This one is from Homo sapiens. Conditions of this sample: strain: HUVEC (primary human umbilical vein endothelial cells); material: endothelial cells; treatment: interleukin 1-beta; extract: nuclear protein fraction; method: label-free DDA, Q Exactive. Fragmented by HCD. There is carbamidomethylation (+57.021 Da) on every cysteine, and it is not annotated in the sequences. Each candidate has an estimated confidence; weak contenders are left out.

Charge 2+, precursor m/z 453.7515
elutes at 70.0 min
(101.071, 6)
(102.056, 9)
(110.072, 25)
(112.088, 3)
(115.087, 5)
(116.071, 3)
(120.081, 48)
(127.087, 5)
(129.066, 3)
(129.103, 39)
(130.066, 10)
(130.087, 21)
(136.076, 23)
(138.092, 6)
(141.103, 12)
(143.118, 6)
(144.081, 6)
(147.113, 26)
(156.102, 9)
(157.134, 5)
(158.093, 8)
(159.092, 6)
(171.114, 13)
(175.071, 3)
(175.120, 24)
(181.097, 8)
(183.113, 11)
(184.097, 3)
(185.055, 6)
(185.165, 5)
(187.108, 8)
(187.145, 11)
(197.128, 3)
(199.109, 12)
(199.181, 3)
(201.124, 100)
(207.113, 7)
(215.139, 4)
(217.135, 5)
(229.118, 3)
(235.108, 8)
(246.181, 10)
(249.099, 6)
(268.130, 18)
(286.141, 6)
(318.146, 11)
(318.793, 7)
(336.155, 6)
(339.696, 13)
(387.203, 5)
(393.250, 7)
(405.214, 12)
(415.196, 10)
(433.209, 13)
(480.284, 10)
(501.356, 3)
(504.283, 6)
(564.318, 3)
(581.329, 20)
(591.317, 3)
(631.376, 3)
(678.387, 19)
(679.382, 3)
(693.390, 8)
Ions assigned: 147.113: y1+, 246.181: y2+, 393.250: y3+, 480.284: y4+, 581.329: y5+, 678.387: y6+, 339.696: y6++, 229.118: b2+, 129.103: y1-H2O+, 130.087: y1-NH3+, 201.124: a2+, 268.130: int. PTS-H2O, 286.141: int. PTS, 318.146: int. TSF-H2O, 336.155: int. TSF, 433.209: int. PTSF, 120.081: imm F
Top candidate: DLPTSFVK (75%); or EVPTSFVK (15%)
Measured neutral mass: 905.488 Da